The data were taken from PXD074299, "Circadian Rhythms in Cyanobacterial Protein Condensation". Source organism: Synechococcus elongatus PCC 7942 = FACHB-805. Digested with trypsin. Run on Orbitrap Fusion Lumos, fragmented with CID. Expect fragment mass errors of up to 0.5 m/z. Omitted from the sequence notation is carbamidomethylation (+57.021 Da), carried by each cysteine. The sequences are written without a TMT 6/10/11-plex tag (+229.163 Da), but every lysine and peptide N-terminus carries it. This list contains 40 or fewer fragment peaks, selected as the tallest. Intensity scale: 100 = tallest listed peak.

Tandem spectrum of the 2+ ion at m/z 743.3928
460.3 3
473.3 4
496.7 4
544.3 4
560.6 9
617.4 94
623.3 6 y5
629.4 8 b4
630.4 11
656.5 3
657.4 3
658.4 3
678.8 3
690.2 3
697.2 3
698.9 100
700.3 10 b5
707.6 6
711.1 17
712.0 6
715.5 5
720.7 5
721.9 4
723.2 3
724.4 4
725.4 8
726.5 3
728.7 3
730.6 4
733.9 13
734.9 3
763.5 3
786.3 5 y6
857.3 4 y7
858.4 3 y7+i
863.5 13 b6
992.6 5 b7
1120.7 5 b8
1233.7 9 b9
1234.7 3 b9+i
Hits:
1. QSAIAYEQLYA (confidence 0.90)
Chemical formula: C65[13C]4H105N14[15N]O21 | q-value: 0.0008 | Measured neutral mass: 1484.771 Da